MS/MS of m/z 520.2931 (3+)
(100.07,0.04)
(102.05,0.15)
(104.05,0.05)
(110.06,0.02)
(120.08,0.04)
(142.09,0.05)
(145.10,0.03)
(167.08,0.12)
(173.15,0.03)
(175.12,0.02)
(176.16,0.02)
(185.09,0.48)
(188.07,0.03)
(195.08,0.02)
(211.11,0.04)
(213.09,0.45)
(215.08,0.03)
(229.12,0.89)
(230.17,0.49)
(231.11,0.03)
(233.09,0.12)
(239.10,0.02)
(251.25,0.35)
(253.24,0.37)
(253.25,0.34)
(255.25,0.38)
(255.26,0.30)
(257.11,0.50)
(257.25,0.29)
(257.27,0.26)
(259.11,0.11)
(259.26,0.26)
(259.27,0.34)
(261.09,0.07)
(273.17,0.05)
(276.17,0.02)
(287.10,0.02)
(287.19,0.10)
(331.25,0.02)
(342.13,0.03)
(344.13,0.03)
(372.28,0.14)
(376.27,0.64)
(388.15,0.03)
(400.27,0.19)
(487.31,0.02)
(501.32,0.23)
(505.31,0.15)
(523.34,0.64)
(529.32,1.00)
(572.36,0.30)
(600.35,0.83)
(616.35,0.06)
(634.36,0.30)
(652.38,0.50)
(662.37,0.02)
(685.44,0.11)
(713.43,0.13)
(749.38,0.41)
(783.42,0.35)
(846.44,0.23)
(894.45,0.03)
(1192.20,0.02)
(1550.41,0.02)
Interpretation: (+229.16)-GLEAIPDEEK(+229.16)
Estimated probability: 0.99
Mods: a TMT 6/10/11-plex tag on the N-terminus and a TMT 6/10/11-plex tag on K10; Molecular formula: C63[13C]8H117N13[15N]2O23; Share of listed intensity explained: 41%; Cleavages seen: 9 of 9; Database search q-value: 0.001; Protein match: NADH dehydrogenase [ubiquinone] 1 alpha subcomplex subunit 1 (MGAL_10B052905, A0A8B6F900); Position in protein: 65-74; Protein's organism: Mytilus galloprovincialis; Observed mass: 1557.857 Da; Order not fixed by the main ion series: none
What each peak is:
102.05	immonium E
230.17	tag ion
287.19	b1
342.13	internal-PDE
372.28	a2
376.27	y1
400.27	b2
487.31	y2-H2O
501.32	a3
505.31	y2
529.32	b3
572.36	a4
600.35	b4
616.35	y3-H2O
634.36	y3
685.44	a5
713.43	b5
749.38	y4
846.44	y5

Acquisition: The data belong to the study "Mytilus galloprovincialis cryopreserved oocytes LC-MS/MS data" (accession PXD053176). Organism: Mytilus galloprovincialis. Experimental condition: material: oocytes; multiplexed conditions: seawater control, DMSO 1.5 M, ethylene glycol 1.5 M, each cryoprotectant with flash freezing or monitored slow freezing; fraction: 1. The digestion used trypsin. Spectrometer: LTQ Orbitrap Elite.